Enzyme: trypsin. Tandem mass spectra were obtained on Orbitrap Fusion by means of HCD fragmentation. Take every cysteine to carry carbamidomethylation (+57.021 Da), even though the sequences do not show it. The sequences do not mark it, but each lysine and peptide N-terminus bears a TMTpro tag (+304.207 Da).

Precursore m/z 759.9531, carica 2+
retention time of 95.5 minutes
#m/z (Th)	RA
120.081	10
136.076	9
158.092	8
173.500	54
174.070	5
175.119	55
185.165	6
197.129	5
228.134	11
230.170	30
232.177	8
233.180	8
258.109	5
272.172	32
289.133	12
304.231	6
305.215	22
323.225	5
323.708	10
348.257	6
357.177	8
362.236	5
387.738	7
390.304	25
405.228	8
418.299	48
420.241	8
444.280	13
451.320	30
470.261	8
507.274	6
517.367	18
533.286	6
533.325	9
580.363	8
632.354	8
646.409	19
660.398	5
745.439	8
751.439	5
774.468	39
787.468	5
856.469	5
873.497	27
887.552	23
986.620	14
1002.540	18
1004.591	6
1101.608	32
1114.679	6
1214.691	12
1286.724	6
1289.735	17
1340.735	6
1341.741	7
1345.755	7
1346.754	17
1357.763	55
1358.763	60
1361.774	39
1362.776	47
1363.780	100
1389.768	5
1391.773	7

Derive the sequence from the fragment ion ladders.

Since the precursor at m/z 759.9531 has charge 2+, its neutral mass is 1517.892 Da.

y ladder, read from the C-terminal end, beginning with water plus a proton (19.018):
y1 175.119: +156.101 = R
y3 405.228: +230.109 = a gap that fits E + T, or M + V (order open)
y4 533.286: +128.058 = Q
y5 632.354: +99.068 = V
y6 745.439: +113.085 = L/I
y7 873.497: +128.058 = Q
y8 1002.540: +129.043 = E
y9 1101.608: +99.068 = V
Going from the last y ion to the whole peptide (MH+): 417.29 = L/I with the terminal +304.21

Starting from a proton (1.007), the b series reads from the N-terminus:
b1 418.299: +417.292 = L/I with the terminal +304.21
b2 517.367: +99.068 = V
b3 646.409: +129.042 = E
b4 774.468: +128.059 = Q
b5 887.552: +113.084 = L/I
b6 986.620: +99.068 = V
b7 1114.679: +128.059 = Q
End of the b ladder to MH+ - H2O: 386.21 = unidentified residues

Together the steps give LVEQLVQ[gap 230.109]R, with each open stretch written as its mass. L is written for L/I.

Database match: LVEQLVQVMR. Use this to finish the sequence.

230.109 = VM (calculated 230.109)
The whole peptide comes to 1517.892 Da, against 1517.892 measured.

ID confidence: very strong, 99%
Ions assigned: 158.092 is y1-NH3, 175.119 is y1, 289.133 is y2-NH3, 305.215 is intact tag, 357.177 is int. VEQ, 390.304 is a1, 405.228 is y3, 418.299 is b1, 470.261 is int. VEQL, 517.367 is b2, 533.286 is y4, 632.354 is y5, 646.409 is b3, 745.439 is y6, 751.439 is precursor-NH3 2+, 774.468 is b4, 856.469 is y7-NH3, 873.497 is y7, 887.552 is b5, 986.620 is b6, 1002.540 is y8, 1101.608 is y9, 1114.679 is b7